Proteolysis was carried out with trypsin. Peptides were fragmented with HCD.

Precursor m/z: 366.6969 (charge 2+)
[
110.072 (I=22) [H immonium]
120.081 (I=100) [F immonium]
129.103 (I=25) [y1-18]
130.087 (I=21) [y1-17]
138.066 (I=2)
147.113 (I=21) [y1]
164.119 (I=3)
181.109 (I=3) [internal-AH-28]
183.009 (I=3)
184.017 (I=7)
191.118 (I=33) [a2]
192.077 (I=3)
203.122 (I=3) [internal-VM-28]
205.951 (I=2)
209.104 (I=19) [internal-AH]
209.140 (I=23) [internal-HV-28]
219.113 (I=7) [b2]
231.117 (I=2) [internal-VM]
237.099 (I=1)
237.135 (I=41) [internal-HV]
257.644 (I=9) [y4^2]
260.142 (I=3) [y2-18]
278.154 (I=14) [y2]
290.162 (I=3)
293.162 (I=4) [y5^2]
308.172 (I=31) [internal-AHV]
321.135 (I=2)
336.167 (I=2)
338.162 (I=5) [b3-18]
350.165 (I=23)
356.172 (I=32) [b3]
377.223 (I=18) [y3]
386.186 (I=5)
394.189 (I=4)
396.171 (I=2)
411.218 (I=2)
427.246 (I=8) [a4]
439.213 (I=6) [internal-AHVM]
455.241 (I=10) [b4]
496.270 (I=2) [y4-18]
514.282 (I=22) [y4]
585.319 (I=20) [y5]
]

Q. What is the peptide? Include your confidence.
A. FAHVMK (confident)